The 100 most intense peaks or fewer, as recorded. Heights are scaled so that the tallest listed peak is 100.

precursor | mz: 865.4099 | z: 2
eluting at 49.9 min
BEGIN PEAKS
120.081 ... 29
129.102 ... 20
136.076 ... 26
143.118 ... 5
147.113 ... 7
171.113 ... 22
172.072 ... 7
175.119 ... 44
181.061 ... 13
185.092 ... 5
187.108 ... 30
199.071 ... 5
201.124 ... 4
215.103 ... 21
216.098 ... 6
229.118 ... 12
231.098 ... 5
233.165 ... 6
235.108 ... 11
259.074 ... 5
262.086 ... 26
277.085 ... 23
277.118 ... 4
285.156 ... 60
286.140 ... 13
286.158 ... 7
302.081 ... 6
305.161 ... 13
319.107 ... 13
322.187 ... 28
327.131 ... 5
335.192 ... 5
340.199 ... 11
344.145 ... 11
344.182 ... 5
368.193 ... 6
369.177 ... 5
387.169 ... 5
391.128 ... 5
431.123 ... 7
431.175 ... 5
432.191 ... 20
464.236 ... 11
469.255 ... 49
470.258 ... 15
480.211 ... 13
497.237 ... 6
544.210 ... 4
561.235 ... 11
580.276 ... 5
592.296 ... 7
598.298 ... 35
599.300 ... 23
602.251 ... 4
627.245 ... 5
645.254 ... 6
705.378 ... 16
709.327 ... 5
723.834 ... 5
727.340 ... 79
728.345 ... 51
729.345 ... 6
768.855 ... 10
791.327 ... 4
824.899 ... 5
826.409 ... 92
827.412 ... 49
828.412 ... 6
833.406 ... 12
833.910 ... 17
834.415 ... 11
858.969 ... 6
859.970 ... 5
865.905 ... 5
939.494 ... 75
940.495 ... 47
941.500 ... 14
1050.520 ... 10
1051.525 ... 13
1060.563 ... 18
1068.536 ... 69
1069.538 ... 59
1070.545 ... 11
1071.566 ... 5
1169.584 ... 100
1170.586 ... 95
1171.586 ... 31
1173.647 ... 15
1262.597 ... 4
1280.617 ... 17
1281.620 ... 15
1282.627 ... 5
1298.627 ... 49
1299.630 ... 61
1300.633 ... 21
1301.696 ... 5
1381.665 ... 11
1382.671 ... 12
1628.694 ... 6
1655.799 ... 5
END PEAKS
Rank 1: LGNM[Oxidation]ETELVEEFFR
Assignment confidence: very strong, 99%
PTMs: oxidation on M4 | Elemental formula: C76H116N18O26S | Monoisotopic mass: 1728.8029 Da | Matched intensity: 80% | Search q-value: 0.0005 | Source protein: Imidazoleglycerol-phosphate dehydratase (hisB, A3DJF3) | Residues: 127-140 | Neutral mass: 1728.805 Da | Residues the ladder does not order: L1-G2
Fragment annotation:
m/z 120.081: F immonium
m/z 143.118: a(2)
m/z 171.113: b(2)
m/z 172.072: internal-GN
m/z 175.119: y(1)
m/z 201.124: internal-VE-CO
m/z 229.118: internal-VE
m/z 231.098: internal-ET
m/z 259.074: internal-M[Oxidation]E-H2O
m/z 262.086: internal-NM[Oxidation]
m/z 277.085: internal-M[Oxidation]E
m/z 277.118: internal-EF
m/z 285.156: b(3)
m/z 286.158: b(3) isotope
m/z 305.161: y(2)-NH3
m/z 319.107: internal-GNM[Oxidation]
m/z 322.187: y(2)
m/z 344.182: internal-TEL
m/z 368.193: b(4)-CH4SO
m/z 391.128: internal-NM[Oxidation]E
m/z 432.191: b(4)
m/z 469.255: y(3)
m/z 470.258: y(3) isotope
m/z 497.237: b(5)-CH4SO
m/z 544.210: b(5)-NH3
m/z 561.235: b(5)
m/z 598.298: y(4)
m/z 599.300: y(4) isotope
m/z 645.254: b(6)-NH3
m/z 709.327: y(5)-H2O
m/z 727.340: y(5)
m/z 728.345: y(5) isotope
m/z 729.345: y(5) 2nd isotope
m/z 791.327: b(7)
m/z 826.409: y(6)
m/z 827.412: y(6) isotope
m/z 828.412: y(6) 2nd isotope
m/z 833.406: precursor-CH4SO++
m/z 833.910: precursor-CH4SO++ isotope
m/z 834.415: precursor-CH4SO++ 2nd isotope
m/z 939.494: y(7)
m/z 940.495: y(7) isotope
m/z 941.500: y(7) 2nd isotope
m/z 1050.520: y(8)-H2O
m/z 1068.536: y(8)
m/z 1069.538: y(8) isotope
m/z 1070.545: y(8) 2nd isotope
m/z 1169.584: y(9)
m/z 1170.586: y(9) isotope
m/z 1171.586: y(9) 2nd isotope
m/z 1280.617: y(10)-H2O
m/z 1281.620: y(10)-H2O isotope
m/z 1282.627: y(10)-H2O 2nd isotope
m/z 1298.627: y(10)
m/z 1299.630: y(10) isotope
m/z 1300.633: y(10) 2nd isotope
m/z 1381.665: y(11)-CH4SO
m/z 1382.671: y(11)-CH4SO isotope

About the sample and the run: Digested with trypsin. Mass spectrometer Q Exactive, fragmentation HCD.